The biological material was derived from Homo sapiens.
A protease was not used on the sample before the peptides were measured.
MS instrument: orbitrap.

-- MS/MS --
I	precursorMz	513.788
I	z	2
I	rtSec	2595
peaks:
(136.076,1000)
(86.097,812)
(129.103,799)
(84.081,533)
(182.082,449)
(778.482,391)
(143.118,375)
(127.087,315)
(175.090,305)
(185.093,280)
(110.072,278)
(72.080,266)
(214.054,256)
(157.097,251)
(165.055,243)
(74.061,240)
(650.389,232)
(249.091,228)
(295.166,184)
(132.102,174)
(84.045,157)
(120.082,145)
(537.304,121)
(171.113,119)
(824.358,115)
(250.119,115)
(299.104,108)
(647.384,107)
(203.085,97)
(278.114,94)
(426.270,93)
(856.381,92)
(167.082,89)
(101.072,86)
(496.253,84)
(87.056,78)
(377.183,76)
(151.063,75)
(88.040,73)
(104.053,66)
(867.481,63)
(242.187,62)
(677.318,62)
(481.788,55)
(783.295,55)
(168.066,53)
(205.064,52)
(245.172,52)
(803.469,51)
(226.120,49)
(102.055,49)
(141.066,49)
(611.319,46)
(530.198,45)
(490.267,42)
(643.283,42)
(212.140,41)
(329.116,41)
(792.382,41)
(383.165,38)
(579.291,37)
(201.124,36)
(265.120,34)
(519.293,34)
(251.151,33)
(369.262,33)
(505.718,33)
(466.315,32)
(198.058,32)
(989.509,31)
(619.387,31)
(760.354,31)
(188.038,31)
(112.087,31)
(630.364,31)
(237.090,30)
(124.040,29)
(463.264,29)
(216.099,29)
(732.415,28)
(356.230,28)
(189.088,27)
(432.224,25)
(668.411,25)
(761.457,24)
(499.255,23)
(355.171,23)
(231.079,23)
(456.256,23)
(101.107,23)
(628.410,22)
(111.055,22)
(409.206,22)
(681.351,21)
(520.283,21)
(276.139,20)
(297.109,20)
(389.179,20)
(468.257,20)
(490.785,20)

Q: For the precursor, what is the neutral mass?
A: The value is 1025.561 Da, the product of (m/z − 1.00728) and 2.

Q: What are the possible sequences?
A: {"TM[Oxidation]KLKNYL": "confident"}

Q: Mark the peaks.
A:
* 74.061 = a1
* 84.081 = imm. K-NH3
* 86.097 = imm. L/I
* 87.056 = imm. N
* 101.107 = imm. K
* 104.053 = imm. M
* 132.102 = y1
* 136.076 = imm. Y
* 185.093 = b2-CH4SO
* 231.079 = b2-H2O
* 249.091 = b2
* 295.166 = y2
* 356.230 = int LKN
* 377.183 = b3
* 409.206 = y3
* 426.270 = b4-CH4SO
* 463.264 = y7++
* 481.788 = parent-CH4SO++
* 490.267 = b4
* 519.293 = y4-H2O
* 537.304 = y4
* 650.389 = y5
* 668.411 = b6-CH4SO
* 732.415 = b6
* 761.457 = y6-NH3
* 778.482 = y6

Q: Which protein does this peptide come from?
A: AF4/FMR2 family member 4 (AFF4, Q9UHB7), residues 980 to 987.